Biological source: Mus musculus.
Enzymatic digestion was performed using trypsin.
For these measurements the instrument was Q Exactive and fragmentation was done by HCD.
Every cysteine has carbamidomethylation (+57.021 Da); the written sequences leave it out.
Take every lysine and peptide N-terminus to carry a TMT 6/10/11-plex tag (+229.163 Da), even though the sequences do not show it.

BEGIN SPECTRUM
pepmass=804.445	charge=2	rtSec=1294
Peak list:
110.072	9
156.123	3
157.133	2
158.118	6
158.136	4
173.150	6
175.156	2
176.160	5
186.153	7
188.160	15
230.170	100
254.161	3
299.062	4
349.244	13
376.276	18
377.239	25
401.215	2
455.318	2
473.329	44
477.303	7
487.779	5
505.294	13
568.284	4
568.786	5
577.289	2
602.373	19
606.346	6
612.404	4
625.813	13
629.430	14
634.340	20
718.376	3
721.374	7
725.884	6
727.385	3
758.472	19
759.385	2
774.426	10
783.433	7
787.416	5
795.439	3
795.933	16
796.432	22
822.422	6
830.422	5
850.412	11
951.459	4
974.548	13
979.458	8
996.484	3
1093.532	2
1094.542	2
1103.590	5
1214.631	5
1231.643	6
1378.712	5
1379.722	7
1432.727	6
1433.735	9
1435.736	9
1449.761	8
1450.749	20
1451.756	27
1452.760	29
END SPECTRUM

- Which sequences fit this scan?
  FQESEERPK, 99%

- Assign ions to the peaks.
  - 376.28: y1+
- 473.33: y2+
- 629.43: y3+
- 758.47: y4+
- 974.55: y6+
- 487.78: y6++
- 1103.59: y7+
- 1231.64: y8+
- 377.24: b1+
- 505.29: b2+
- 634.34: b3+
- 721.37: b4+
- 850.41: b5+
- 979.46: b6+
- 568.28: b7++
- 455.32: y2-H2O+
- 612.40: y3-NH3+
- 1214.63: y8-NH3+
- 349.24: a1+
- 477.30: a2+
- 606.35: a3+
- 822.42: a5+
- 951.46: a6+
- 795.44: precursor-H2O++
- 795.93: precursor-NH3++
- 230.17: tag ion
- 568.79: b7++ isotope
- 796.43: precursor-NH3++ isotope